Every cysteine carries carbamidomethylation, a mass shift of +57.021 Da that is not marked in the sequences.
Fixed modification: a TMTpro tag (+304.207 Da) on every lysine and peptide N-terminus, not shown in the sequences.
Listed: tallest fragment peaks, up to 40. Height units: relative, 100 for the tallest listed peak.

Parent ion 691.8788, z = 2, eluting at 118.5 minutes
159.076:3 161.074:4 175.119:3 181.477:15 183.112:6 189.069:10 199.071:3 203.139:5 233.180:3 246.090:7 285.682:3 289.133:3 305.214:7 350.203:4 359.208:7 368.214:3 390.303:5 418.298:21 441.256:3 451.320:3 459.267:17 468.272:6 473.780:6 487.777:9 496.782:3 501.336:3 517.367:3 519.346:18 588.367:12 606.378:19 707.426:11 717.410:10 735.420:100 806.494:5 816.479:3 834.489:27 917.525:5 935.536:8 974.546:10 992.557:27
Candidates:
* LTSEVTGMGAL (high, 99%)
Modified residues: only the fixed ones; Monoisotopic mass: 1381.7448 Da; Explained intensity: 76%; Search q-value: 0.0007; Measured neutral mass: 1381.743 Da
Annotated peaks:
203.139: y2
418.298: b1
519.346: b2
606.378: b3
735.420: b4
834.489: b5
935.536: b6
992.557: b7
501.336: b2-H2O
588.367: b3-H2O
717.410: b4-H2O
816.479: b5-H2O
917.525: b6-H2O
974.546: b7-H2O
390.303: a1
707.426: a4
806.494: a5
159.076: int(TG)
161.074: int(GM-CO)
189.069: int(GM)
246.090: int(GMG)
305.214: intact tag

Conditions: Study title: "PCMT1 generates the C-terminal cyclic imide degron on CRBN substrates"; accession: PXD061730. Species in the dataset: Homo sapiens and Mus musculus. Sample details: run type: fraction series; material: hippocampus; tmt channels: wild type and Crbn knockout mice (4 each); fraction: 7. The protein sample was treated with trypsin for digestion. Fragmentation was carried out by HCD, with Orbitrap Eclipse as the instrument.